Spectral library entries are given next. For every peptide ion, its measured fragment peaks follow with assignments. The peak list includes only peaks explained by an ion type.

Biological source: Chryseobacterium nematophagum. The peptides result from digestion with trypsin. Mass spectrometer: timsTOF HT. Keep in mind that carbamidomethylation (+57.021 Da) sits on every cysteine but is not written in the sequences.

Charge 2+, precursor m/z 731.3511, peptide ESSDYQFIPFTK
248.162 (Intensität 3) [y2];
395.234 (Intensität 5) [y3];
401.127 (Intensität 6) [b4-H2O];
419.138 (Intensität 4) [b4];
474.271 (Intensität 3) [y4-H2O];
492.283 (Intensität 100) [y4];
554.210 (Intensität 7) [a5];
564.194 (Intensität 17) [b5-H2O];
582.206 (Intensität 4) [b5];
605.365 (Intensität 18) [y5];
692.253 (Intensität 10) [b6-H2O];
710.256 (Intensität 4) [b6];
752.438 (Intensität 37) [y6];
829.341 (Intensität 3) [a7];
839.322 (Intensität 17) [b7-H2O];
857.334 (Intensität 7) [b7];
863.474 (Intensität 5) [y7-NH3];
880.494 (Intensität 35) [y7];
952.404 (Intensität 7) [b8-H2O];
1043.562 (Intensität 6) [y8];
1158.587 (Intensität 5) [y9];
1245.615 (Intensität 10) [y10]
Probability correct: 99%